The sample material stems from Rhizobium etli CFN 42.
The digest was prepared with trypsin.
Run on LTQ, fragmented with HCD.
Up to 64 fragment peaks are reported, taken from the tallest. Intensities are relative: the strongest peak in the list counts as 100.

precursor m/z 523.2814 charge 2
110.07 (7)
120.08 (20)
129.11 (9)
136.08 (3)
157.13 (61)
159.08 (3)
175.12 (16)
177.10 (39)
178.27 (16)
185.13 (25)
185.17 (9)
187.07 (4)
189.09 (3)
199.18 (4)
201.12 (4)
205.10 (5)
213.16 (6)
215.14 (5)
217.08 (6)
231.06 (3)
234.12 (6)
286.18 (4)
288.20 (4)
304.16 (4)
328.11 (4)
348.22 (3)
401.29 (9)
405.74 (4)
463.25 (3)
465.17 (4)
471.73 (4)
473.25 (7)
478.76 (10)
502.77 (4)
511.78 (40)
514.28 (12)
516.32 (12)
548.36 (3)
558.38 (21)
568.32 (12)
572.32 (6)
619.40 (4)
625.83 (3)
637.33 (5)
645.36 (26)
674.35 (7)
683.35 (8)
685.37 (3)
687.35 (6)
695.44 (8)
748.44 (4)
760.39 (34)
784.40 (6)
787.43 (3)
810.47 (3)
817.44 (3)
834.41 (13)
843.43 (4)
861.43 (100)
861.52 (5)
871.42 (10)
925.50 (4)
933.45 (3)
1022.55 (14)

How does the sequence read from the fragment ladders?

Precursor: m/z 523.2814; charge: 2+; neutral mass: 1044.548 Da.

y ladder as read from the C-terminus, with water plus a proton (19.018) as the base:
y1 175.12: +156.10 = R
y2 288.20: +113.08 = L/I
y3 401.29: +113.09 = L/I
y4 516.32: +115.03 = D
y5 645.36: +129.04 = E
y6 760.39: +115.03 = D
y7 861.43: +101.04 = T
Intact peptide (MH+) less the final y ion: 184.13 = a gap that may be A + L/I (this step gives no order)

Series: b; read from: N-terminus; start: a proton (1.007):
b2 185.13: +184.12 = a gap that may be A + L/I (this step gives no order)
b3 286.18: +101.05 = T

Result: {184.12}TDEDLLR, incomplete where a mass is shown. L stands for leucine or isoleucine, which have the same mass.

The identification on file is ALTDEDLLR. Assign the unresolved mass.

AL weighs 184.121, for the gap of 184.12.
Whole peptide: calculated 1044.545 Da, measured 1044.548.

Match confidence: 0.99
Annotated peaks: a2 (157.13); y1 (175.12); b2 (185.13); internal-TD-CO (189.09); internal-LT (215.14); internal-TD (217.08); b3 (286.18); y2 (288.20); y3 (401.29); y8-H2O²⁺ (478.76); prec-H2O²⁺ (514.28); y4 (516.32); y5 (645.36); y6 (760.39); y7-H2O (843.43); y7 (861.43)